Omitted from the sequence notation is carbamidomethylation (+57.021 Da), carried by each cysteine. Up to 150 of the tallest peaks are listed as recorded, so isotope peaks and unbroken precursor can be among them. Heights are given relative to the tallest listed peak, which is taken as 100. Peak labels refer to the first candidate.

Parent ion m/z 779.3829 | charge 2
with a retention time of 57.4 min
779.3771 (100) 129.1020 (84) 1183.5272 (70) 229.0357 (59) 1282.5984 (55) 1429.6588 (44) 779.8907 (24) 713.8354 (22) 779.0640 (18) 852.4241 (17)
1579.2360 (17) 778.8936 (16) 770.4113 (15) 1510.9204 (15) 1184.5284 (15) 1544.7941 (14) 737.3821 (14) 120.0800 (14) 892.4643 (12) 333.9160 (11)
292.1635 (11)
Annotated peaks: [(852.4241, "y(7)"), (1183.5272, "y(10)"), (1282.5984, "y(11)"), (1429.6588, "y(12)"), (713.8354, "b(12)^2"), (120.0800, "imm F"), (1184.5284, "y(10) M+1")]
What it could be:
1. KFVSEDDRNSFTL 99%
Theoretical neutral mass: 1556.7471 Da
Error: +2.7 ppm
Intensity explained: 37%
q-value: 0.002
Protein match: Heat shock 70 kDa protein 4 (HSPA4, P34932)
Precursor neutral mass: 1556.751 Da

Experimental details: Species of origin: Homo sapiens. Experimental condition: material: frontal cortex; clinical group: Alzheimer's disease. Proteins were cut into peptides with Lys-N. Mass spectrometer Orbitrap Eclipse, fragmentation HCD.